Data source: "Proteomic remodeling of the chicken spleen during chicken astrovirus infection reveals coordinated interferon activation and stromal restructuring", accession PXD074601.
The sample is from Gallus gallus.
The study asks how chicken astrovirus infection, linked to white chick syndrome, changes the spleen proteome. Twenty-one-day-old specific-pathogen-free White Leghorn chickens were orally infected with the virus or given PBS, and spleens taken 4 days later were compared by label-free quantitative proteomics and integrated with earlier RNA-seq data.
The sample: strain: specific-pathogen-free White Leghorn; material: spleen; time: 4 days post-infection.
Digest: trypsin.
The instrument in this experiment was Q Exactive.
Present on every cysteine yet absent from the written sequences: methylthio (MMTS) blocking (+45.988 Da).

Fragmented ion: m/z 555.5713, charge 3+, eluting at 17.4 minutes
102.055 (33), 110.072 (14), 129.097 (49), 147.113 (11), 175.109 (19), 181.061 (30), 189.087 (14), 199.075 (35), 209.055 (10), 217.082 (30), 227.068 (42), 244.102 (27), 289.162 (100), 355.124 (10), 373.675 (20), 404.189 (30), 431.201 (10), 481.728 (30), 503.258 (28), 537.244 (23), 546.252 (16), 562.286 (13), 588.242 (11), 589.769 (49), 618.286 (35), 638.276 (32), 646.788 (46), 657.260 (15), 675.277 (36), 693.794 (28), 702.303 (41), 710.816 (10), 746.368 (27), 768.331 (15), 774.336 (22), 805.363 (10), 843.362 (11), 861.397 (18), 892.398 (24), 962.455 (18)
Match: EDQNSETDKDVDNR (prob. 99%)
Modified residues: none | Elemental formula: C63H101N21O32 | Calculated monoisotopic mass: 1663.6922 Da | Mass error: -0.0 ppm | Intensity explained: 59% | Bond coverage: 11 of 13 | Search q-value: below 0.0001 | Protein's organism: Gallus gallus | Residues the ladder does not order: D8-K9, N13-R14
Assignments:
289.162	y2
589.769	y10^2
646.788	y11^2
227.068	b2-H2O
702.303	y12-NH3^2
618.286	y5
102.055	a1
638.276	y11-NH3^2
217.082	a2
481.728	y8^2
404.189	y3
503.258	y4
537.244	y9-H2O^2
861.397	y7
962.455	y8
546.252	y9^2
768.331	y13^2
355.124	b3-H2O
710.816	y12^2
431.201	y7^2
Further peaks fit a co-eluting peptide: DSGRGDSVSENGETQK (3+, m/z 555.92): y1 147.113, y5 562.286, b8 774.336, y7 805.363, y8 892.398